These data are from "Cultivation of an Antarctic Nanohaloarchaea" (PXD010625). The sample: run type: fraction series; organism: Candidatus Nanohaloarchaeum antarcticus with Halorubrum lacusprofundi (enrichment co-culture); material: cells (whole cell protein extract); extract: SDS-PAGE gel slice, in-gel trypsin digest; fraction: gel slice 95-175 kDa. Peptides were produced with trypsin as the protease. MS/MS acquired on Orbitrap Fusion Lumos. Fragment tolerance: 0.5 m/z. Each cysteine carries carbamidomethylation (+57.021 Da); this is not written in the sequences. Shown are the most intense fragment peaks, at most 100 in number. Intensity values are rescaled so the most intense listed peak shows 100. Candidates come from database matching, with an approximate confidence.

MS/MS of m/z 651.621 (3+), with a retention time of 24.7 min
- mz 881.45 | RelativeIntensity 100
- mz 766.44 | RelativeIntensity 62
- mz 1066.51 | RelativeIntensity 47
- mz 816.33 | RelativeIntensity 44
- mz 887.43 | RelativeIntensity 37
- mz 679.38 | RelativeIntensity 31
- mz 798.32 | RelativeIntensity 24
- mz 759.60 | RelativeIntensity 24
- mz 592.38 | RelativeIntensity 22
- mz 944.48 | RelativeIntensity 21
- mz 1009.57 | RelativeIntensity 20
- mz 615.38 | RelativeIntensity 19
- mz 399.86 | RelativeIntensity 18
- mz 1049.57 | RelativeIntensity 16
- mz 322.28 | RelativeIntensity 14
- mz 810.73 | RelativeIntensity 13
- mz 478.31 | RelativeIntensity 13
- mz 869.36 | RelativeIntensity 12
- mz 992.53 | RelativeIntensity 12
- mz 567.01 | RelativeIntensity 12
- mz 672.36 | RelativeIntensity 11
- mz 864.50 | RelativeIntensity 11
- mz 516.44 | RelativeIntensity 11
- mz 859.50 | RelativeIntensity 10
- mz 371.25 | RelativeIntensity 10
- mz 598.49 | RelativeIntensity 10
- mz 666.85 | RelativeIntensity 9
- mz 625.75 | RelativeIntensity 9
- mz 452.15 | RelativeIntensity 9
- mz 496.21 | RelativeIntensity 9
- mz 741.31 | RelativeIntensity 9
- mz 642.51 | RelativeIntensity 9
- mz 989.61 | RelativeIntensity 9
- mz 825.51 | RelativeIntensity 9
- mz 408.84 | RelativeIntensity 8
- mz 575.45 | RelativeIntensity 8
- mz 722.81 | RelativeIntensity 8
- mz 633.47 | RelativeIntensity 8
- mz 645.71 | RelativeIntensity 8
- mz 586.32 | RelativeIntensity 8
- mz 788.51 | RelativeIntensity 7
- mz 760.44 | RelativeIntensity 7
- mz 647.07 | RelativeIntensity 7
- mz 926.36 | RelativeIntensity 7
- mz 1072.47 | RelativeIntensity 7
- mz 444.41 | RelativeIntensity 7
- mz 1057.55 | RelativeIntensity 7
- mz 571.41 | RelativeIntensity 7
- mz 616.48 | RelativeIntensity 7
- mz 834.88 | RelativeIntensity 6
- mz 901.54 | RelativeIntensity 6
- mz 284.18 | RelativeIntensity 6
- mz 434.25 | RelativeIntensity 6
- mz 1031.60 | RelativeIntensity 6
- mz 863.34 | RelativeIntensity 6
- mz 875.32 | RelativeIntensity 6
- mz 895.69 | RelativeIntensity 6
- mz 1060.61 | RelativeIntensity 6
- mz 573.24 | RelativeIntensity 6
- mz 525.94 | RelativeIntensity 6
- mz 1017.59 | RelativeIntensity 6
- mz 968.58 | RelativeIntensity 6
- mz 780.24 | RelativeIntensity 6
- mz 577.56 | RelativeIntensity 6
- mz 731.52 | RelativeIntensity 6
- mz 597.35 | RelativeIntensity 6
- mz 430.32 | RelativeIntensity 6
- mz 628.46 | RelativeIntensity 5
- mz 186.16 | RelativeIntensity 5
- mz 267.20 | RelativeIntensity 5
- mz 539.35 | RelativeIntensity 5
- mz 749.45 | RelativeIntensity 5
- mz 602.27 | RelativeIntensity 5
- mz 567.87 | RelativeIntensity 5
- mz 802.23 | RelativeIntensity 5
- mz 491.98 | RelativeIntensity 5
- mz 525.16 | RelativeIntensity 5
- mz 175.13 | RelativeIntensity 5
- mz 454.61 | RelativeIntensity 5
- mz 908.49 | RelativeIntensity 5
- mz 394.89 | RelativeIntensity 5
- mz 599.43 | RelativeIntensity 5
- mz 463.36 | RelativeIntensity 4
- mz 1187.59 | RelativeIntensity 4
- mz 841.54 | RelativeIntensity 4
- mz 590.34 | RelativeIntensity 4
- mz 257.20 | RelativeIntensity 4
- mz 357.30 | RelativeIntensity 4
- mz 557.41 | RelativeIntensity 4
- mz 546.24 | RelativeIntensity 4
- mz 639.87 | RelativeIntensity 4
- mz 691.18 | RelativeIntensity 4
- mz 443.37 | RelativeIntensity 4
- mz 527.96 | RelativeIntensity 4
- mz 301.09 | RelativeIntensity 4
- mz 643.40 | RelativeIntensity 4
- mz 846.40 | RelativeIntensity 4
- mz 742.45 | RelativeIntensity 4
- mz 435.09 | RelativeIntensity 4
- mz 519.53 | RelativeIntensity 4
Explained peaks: 175.13 -> y1 +R | 322.28 -> y2 +F | 478.31 -> y4 +GV | 592.38 -> y5 +N | 679.38 -> y6 +S | 766.44 -> y7 +S | 881.45 -> y8 +D | 1009.57 -> y9 +Q | 1066.51 -> y10 +G | 267.20 -> b2 +EH | 452.15 -> b5 +GGA | 615.38 -> b6 +Y | 672.36 -> b7 +G | 408.84 -> b9 2+ +SG | 887.43 -> b10 +A | 444.41 -> b10 2+ | 944.48 -> b11 +G | 1072.47 -> b12 +Q | 1187.59 -> b13 +D | 749.45 -> y7-NH3 | 864.50 -> y8-NH3 | 992.53 -> y9-NH3 | 1049.57 -> y10-NH3 | 434.25 -> b5-H2O | 741.31 -> b8-H2O | 798.32 -> b9-H2O | 816.33 -> b9 or b18 2+ | 616.48 -> b6 isotope | 742.45 -> b8-H2O isotope
Candidate: EHGGAYGSGAGQDSSNGVFR
Estimated probability: 99%
Also possible: none in contention
Modified residues: none; Intensity explained: 55%; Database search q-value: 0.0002; Observed mass: 1951.841 Da